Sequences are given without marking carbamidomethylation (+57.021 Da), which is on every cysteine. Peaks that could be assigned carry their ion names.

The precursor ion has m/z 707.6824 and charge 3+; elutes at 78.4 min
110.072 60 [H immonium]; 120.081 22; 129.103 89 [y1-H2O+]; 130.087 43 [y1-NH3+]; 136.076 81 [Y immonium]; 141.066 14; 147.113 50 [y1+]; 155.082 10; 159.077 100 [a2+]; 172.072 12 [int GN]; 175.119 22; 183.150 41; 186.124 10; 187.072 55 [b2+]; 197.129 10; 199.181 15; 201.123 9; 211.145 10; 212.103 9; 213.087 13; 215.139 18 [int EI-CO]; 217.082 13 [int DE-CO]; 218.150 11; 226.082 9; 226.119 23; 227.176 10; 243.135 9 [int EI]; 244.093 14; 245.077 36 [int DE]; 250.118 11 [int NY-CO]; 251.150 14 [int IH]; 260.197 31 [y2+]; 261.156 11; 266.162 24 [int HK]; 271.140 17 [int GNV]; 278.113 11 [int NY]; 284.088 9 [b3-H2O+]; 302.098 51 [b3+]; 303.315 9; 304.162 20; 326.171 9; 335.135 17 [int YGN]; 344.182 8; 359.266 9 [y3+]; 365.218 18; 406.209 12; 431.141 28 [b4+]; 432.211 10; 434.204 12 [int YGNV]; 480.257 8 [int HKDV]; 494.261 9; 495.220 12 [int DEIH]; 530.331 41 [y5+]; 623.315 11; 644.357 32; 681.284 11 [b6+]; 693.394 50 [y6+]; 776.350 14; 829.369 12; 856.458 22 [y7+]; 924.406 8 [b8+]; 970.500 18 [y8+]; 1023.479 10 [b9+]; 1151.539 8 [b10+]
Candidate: DADEIHKDVQNYYGNVLK (prob. 99%)
Mods: none | Calculated monoisotopic mass: 2120.0174 Da | Error: +3.7 ppm | Matched intensity: 70% | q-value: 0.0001 | Observed mass: 2120.025 Da | Order not fixed by the main ion series: D1-A2, I5-H6, K7-D8, G14-N15

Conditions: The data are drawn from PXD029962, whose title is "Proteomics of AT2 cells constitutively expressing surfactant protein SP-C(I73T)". The sample was prepared from Mus musculus. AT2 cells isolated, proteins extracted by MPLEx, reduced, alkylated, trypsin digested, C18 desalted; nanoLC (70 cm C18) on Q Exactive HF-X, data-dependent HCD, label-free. Conditions of this sample: strain: C57BL/6J; material: isolated lung alveolar type 2 cells; genotype: Sftpc I73T knock-in with Emc3 deletion in AT2 cells (I73T/CreERT;Emc3 flox/flox). The digest was prepared with trypsin. Fragmentation | HCD.